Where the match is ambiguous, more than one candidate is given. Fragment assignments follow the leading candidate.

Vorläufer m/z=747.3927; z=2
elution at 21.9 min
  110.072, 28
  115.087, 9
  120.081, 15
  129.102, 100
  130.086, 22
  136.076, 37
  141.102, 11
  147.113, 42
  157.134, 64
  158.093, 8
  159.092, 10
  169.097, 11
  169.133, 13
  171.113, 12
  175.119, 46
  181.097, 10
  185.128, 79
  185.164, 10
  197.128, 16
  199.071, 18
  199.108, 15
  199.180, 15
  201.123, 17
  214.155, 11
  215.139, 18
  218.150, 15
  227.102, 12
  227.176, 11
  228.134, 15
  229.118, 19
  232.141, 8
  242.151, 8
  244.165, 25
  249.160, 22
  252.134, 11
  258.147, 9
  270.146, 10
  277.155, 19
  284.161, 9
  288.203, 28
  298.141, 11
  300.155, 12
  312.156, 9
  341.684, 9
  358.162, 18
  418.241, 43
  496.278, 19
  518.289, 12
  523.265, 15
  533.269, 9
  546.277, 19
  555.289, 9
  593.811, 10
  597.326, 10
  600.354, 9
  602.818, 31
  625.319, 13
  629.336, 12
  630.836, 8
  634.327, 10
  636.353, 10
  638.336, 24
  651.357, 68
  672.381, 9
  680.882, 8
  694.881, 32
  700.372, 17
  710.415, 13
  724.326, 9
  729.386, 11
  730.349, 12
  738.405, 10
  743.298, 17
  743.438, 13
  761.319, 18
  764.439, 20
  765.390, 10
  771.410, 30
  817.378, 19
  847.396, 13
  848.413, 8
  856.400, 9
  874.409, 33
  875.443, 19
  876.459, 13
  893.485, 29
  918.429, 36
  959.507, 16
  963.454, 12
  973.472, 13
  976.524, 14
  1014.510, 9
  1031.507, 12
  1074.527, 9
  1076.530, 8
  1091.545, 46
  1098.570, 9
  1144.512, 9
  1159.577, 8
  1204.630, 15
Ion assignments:
- y1-H2O, 129.10
- y1-NH3, 130.09
- Y immonium, 136.08
- y1, 147.11
- b1, 171.11
- a2, 214.16
- b2, 242.15
- y5-NH3, 634.33
- y5, 651.36
- b6, 730.35
- y6, 764.44
- y7-NH3, 876.46
- y7, 893.49
Plausible peptides:
#1 (cam)-LALDMEINAYRK | 60%
#2 LALDM(cam)EINAYRK | 20%
The site of the modification is ambiguous.
Protein match: Lamin-B2 (LMNB2, Q03252)
Taxon: Homo sapiens
Measured neutral mass: 1492.771 Da

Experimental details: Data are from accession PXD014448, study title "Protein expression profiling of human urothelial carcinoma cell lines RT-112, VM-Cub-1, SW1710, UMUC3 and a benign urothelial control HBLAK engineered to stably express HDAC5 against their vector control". Derived from Homo sapiens. Sample conditions: strain: HBLAK; material: cultured cells; genotype: empty vector control; health: benign urothelial; medium: CnT-Prime epithelial culture medium. Proteins were subjected to digestion with trypsin. Run on Q Exactive, fragmented with HCD.